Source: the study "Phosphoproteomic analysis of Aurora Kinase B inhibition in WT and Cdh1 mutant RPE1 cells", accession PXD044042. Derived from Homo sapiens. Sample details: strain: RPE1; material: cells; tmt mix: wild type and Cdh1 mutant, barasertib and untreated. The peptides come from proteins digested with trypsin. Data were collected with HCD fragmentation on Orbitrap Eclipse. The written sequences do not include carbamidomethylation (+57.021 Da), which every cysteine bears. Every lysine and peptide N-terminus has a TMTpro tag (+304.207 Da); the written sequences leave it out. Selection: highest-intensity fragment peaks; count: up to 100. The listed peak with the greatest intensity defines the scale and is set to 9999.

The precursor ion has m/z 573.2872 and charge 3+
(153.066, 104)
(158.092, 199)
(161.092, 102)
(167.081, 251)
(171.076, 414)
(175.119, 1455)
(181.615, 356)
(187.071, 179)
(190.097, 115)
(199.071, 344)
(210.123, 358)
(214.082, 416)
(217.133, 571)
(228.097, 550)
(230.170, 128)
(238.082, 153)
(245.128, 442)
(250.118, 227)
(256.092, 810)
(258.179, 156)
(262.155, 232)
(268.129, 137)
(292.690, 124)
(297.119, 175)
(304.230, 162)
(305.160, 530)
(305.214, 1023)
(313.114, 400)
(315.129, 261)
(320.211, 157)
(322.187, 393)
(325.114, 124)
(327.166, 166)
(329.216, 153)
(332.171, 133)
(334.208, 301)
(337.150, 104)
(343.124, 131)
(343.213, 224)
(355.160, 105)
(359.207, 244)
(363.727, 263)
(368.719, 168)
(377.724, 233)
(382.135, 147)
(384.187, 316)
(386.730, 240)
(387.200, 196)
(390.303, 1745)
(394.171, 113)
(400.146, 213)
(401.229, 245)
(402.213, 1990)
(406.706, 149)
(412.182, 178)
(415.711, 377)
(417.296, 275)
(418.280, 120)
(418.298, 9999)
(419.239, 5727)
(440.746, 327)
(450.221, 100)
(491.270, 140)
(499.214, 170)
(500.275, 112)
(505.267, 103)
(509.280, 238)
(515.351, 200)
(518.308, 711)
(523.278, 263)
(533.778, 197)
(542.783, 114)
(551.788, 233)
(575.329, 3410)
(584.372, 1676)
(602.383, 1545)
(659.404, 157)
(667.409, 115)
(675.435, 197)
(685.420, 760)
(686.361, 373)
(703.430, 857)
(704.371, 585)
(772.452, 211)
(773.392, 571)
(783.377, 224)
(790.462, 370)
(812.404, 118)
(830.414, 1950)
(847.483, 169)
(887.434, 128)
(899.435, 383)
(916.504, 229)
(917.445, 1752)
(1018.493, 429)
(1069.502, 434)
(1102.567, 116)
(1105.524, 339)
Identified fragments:
m/z 175.12: y1+
m/z 322.19: y2+
m/z 419.24: y3+
m/z 210.12: y3++
m/z 518.31: y4+
m/z 575.33: y5+
m/z 704.37: y6+
m/z 418.30: b1+
m/z 515.35: b2+
m/z 602.38: b3+
m/z 703.43: b4+
m/z 790.46: b5+
m/z 847.48: b6+
m/z 158.09: y1-NH3+
m/z 305.16: y2-NH3+
m/z 401.23: y3-H2O+
m/z 402.21: y3-NH3+
m/z 686.36: y6-H2O+
m/z 773.39: y7-H3PO4+
m/z 387.20: y7-H3PO4++
m/z 830.41: y8-H3PO4+
m/z 415.71: y8-H3PO4++
m/z 917.45: y9-H3PO4+
m/z 499.21: y9-H2O++
m/z 1018.49: y10-H3PO4+
m/z 1105.52: y11-H3PO4+
m/z 584.37: b3-H2O+
m/z 685.42: b4-H2O+
m/z 772.45: b5-H2O+
m/z 916.50: b7-H3PO4+
m/z 1102.57: b9-H3PO4+
m/z 390.30: a1+
m/z 675.44: a4+
m/z 187.07: int EG
m/z 217.13: int PF-CO
m/z 245.13: int PF
m/z 305.21: whole tag
Best match: LPSTSGS[Phospho]EGVPFR (confidence 99%)
PTMs: phosphorylation on S7
Molecular formula: C66[13C]7H118N17[15N]2O26P
Calculated mass: 1716.8409 Da
Precursor error: -0.6 ppm
Share of listed intensity explained: 76%
Protein: Ephrin type-A receptor 2 (EPHA2, P29317)
Organism: Homo sapiens